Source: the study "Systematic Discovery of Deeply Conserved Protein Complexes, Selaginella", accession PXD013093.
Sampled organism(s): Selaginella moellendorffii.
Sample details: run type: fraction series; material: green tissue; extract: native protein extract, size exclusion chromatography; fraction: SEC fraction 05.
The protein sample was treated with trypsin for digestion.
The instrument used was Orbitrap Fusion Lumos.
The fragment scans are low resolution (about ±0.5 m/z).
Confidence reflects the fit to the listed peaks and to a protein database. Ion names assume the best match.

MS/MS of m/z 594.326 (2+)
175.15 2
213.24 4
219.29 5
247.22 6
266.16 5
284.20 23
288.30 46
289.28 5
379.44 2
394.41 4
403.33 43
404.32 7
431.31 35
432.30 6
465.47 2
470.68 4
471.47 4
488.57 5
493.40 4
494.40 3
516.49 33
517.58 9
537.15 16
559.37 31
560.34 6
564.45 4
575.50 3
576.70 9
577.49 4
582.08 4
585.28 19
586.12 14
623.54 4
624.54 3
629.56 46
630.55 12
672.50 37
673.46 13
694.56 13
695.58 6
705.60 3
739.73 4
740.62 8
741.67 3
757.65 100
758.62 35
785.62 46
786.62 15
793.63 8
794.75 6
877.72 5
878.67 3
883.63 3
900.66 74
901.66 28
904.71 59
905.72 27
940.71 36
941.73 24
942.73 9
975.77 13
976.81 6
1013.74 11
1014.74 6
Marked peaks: y1+ 175.15; b2+ 213.24; b3+ 284.20; y2+ 288.30; y6++ 379.44; y3+ 403.33; y3+ iso1 404.32; b4+ 431.31; b4+ iso1 432.30; y8++ 488.57; y4+ 516.49; y4+ iso1 517.58; y9++ 537.15; b5+ 559.37; b5+ iso1 560.34; p-H2O++ 585.28; y5+ 629.56; y5+ iso1 630.55; b6+ 672.50; b6+ iso1 673.46; y6-NH3+ 740.62; y6-NH3+ iso1 741.67; y6+ 757.65; y6+ iso1 758.62; b7+ 785.62; b7+ iso1 786.62; b8-NH3+ 883.63; b8+ 900.66; b8+ iso1 901.66; y7+ 904.71; y7+ iso1 905.72; y8+ 975.77; y8+ iso1 976.81; b9+ 1013.74; b9+ iso1 1014.74
Possible peptides: {"DPAFQILDIR": 0.99}
Mods: none | Calculated mass: 1186.6346 Da | Intensity explained: 80% | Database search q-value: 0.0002 | Precursor neutral mass: 1186.637 Da | Stretches of unproven order: none